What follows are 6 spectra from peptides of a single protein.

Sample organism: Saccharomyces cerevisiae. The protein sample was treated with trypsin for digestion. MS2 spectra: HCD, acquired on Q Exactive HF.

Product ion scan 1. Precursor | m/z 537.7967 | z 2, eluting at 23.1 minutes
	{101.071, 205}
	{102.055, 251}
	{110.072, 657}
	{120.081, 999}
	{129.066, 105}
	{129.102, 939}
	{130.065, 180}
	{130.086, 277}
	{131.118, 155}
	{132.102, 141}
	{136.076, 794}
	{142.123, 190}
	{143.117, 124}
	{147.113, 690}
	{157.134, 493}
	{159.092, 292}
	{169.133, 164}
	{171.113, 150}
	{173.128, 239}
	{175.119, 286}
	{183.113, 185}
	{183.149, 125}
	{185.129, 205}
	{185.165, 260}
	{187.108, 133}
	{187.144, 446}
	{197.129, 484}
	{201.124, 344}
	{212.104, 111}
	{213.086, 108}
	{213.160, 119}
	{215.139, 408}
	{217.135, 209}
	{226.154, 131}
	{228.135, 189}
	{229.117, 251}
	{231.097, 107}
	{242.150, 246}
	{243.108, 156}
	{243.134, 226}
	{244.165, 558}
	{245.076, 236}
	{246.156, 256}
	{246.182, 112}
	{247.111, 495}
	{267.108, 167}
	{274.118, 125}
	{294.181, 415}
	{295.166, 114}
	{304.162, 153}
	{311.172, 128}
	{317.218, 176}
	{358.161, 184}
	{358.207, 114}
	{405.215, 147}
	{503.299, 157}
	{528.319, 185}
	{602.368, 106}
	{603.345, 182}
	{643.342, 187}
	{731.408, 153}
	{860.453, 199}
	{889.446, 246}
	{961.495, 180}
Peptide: LTEEVWAVK
Posterior probability: 0.99
Close rivals: none in contention
What each peak is: 102.055 E immonium, 129.102 y1-H2O, 130.086 y1-NH3, 147.113 y1, 159.092 W immonium, 187.144 a2, 197.129 b2-H2O, 215.139 b2, 246.182 y2, 317.218 y3, 358.161 internal-EEV, 503.299 y4, 602.368 y5, 731.408 y6, 860.453 y7, 961.495 y8

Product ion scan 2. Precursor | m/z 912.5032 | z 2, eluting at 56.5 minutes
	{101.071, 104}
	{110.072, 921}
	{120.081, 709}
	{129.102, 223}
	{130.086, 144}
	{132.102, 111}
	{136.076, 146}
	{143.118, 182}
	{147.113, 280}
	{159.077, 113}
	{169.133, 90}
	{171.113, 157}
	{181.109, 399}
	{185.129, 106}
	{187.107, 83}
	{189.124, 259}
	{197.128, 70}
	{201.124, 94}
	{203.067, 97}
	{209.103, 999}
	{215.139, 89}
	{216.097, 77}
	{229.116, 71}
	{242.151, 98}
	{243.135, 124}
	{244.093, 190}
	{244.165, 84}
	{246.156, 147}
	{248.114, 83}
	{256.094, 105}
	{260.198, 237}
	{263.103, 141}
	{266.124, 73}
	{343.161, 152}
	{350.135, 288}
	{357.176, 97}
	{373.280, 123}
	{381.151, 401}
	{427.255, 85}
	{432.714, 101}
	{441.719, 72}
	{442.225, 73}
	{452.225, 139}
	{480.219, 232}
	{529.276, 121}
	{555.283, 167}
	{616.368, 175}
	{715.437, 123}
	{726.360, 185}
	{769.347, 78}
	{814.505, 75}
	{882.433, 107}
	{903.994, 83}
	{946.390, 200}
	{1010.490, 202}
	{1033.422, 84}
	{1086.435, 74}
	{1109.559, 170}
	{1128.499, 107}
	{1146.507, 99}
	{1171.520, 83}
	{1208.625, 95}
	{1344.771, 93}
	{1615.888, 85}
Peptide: HAGDVSTTLQVVNELLK
Posterior probability: 0.90
Close rivals: none in contention
What each peak is: 101.071 Q immonium, 110.072 H immonium, 129.102 y1-H2O, 130.086 y1-NH3, 147.113 y1, 181.109 a2, 187.107 internal-VS, 197.128 internal-TL-H2O, 209.103 b2, 215.139 internal-TL, 216.097 internal-NE-CO, 242.151 internal-LQ, 243.135 internal-EL, 244.093 internal-NE, 248.114 b3-H2O, 260.198 y2, 266.124 b3, 343.161 internal-VNE, 357.176 internal-NEL, 373.280 y3, 381.151 b4, 432.714 b9-H2O++, 441.719 b9++, 442.225 b9++ M+1, 452.225 a5, 480.219 b5, 555.283 b11++, 616.368 y5, 715.437 y6, 726.360 b14++, 769.347 b8, 814.505 y7, 882.433 b9, 1010.490 b10, 1109.559 b11, 1208.625 b12, 1344.771 y12, 1615.888 y15

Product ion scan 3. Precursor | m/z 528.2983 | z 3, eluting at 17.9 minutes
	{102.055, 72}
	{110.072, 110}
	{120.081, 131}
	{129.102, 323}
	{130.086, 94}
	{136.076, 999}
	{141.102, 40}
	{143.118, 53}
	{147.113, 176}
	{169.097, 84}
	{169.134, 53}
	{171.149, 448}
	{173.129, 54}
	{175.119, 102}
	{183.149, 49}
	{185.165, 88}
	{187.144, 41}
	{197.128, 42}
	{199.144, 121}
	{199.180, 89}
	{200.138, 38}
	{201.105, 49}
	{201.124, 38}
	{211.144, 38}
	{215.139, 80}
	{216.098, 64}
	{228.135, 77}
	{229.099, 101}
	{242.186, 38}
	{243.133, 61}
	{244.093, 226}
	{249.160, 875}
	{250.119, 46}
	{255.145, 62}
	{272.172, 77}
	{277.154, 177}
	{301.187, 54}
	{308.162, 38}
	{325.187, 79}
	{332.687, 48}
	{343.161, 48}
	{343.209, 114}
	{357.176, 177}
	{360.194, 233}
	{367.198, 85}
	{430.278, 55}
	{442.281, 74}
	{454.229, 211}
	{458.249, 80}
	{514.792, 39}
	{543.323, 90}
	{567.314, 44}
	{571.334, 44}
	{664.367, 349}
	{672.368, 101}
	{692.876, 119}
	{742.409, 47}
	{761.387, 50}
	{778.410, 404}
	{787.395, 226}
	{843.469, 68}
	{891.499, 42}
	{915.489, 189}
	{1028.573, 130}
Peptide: VVNELLKDETVAPR
Posterior probability: 0.99
Close rivals: none in contention
What each peak is: 102.055 E immonium, 171.149 a2, 175.119 y1, 199.144 b2, 255.145 y2-NH3, 272.172 y2, 343.161 internal-VNE, 343.209 y3, 357.176 internal-NEL, 442.281 y4, 458.249 y8++, 514.792 y9++, 543.323 y5, 571.334 y10++, 672.368 y6, 692.876 y12++, 742.409 y13++, 787.395 y7, 915.489 y8, 1028.573 y9

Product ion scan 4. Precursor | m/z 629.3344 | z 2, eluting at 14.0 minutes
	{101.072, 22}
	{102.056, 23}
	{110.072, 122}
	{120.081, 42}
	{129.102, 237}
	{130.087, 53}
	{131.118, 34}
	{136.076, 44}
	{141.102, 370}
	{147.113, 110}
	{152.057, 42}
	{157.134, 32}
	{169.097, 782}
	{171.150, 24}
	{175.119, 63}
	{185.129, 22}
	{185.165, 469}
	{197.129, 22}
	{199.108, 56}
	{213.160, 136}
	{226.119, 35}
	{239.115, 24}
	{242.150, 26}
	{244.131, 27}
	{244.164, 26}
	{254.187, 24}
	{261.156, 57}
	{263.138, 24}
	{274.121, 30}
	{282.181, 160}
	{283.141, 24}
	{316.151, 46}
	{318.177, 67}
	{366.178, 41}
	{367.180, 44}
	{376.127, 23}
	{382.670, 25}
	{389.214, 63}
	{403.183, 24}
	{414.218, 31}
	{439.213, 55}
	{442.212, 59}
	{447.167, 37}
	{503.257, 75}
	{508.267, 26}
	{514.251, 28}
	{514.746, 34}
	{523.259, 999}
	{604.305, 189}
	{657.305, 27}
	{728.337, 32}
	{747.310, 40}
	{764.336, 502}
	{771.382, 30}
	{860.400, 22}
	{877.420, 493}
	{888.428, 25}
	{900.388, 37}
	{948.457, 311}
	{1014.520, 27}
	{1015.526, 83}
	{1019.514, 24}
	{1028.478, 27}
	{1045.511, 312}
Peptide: LVPAIC[+57.0215]TNAGNK
Posterior probability: 0.99
Close rivals: none in contention
What each peak is: 129.102 y1-H2O, 130.087 y1-NH3, 141.102 internal-PA-CO, 147.113 y1, 157.134 internal-AI-CO, 169.097 internal-PA, 185.129 internal-AI, 185.165 a2, 197.129 internal-VP, 213.160 b2, 244.131 y2-NH3, 261.156 y2, 274.121 internal-IC[+57.0215], 282.181 internal-PAI, 318.177 y3, 376.127 internal-C[+57.0215]TN, 382.670 y7++, 389.214 y4, 439.213 y8++, 442.212 internal-PAIC[+57.0215], 447.167 internal-C[+57.0215]TNA, 503.257 y5, 514.251 y10-H2O++, 514.746 y10-NH3++, 523.259 y10++, 604.305 y6, 657.305 internal-PAIC[+57.0215]TN, 747.310 y7-NH3, 764.336 y7, 860.400 y8-NH3, 877.420 y8, 948.457 y9, 1028.478 y10-NH3, 1045.511 y10

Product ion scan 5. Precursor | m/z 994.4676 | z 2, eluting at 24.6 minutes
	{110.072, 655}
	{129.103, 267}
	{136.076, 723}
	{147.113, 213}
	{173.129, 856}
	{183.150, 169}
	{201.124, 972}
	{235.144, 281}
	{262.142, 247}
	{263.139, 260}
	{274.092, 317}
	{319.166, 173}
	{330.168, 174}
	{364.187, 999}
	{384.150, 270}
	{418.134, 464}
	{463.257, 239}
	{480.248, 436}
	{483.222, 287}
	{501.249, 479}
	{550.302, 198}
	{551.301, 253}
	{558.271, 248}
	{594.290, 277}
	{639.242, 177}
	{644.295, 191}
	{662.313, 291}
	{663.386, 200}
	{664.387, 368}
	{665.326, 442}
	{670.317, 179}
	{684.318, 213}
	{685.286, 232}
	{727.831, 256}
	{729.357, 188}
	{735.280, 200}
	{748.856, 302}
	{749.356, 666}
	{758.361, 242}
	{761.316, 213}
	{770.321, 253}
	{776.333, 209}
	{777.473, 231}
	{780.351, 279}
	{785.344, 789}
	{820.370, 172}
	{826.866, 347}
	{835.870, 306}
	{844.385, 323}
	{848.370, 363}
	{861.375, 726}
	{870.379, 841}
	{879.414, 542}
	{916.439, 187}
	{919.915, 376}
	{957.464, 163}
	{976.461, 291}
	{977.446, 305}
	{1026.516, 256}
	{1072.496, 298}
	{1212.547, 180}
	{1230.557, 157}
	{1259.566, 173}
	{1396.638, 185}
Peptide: TVYVEHDIDGTHSDTSVL
Posterior probability: 0.99
Close rivals: none in contention
What each peak is: 110.072 H immonium, 136.076 Y immonium, 173.129 a2, 201.124 b2, 235.144 internal-VY-CO, 263.139 internal-VY, 364.187 b3, 463.257 b4, 684.318 b12++, 727.831 b13++, 729.357 b6, 758.361 y7, 776.333 b14-H2O++, 785.344 b14++, 826.866 b15-H2O++, 835.870 b15++, 844.385 b7, 870.379 b16-H2O++, 916.439 y9, 919.915 b17-H2O++, 957.464 b8, 1072.496 b9, 1212.547 b11-H2O, 1230.557 b11, 1259.566 y12, 1396.638 y13

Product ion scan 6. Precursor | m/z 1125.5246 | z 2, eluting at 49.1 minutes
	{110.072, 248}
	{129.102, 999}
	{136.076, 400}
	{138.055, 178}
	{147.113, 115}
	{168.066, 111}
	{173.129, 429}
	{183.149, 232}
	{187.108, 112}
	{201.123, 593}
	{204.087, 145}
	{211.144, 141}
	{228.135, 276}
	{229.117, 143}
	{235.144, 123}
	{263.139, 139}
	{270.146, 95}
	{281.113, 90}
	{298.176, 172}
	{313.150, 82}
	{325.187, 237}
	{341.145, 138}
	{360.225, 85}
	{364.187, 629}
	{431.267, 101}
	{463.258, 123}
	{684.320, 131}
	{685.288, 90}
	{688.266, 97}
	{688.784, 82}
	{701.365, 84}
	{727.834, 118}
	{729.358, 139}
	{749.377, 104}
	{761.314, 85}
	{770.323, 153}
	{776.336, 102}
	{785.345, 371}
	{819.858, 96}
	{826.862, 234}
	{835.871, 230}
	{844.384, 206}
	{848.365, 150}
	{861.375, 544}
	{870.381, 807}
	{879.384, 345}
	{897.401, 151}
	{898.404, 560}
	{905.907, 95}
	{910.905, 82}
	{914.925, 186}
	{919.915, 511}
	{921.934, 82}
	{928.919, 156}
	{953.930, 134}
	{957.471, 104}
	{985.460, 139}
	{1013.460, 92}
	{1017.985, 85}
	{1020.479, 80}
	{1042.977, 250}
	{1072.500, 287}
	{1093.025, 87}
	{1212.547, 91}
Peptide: TVYVEHDIDGTHSDTSVLDF
Posterior probability: 0.90
Close rivals: none in contention
What each peak is: 110.072 H immonium, 136.076 Y immonium, 173.129 a2, 187.108 internal-SV, 201.123 b2, 229.117 internal-VE, 235.144 internal-VY-CO, 263.139 internal-VY, 281.113 y2, 364.187 b3, 463.258 b4, 684.320 b12++, 701.365 a6, 727.834 b13++, 729.358 b6, 776.336 b14-H2O++, 785.345 b14++, 826.862 b15-H2O++, 835.871 b15++, 844.384 b7, 870.381 b16-H2O++, 879.384 b16++, 919.915 b17-H2O++, 928.919 b17++, 957.471 b8, 985.460 b18++, 1042.977 b19++, 1072.500 b9, 1212.547 b11-H2O

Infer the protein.
Elongation factor 3A (YEF3, P16521).

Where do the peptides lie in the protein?
LVPAICTNAGNK (91-102), HAGDVSTTLQVVNELLK (334-350), VVNELLKDETVAPR (344-357), TVYVEHDIDGTHSDTSVL (492-509), TVYVEHDIDGTHSDTSVLDF (492-511), LTEEVWAVK (959-967).

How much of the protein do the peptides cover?
The peptides cover 65 of the 1044 residues, i.e. 6%.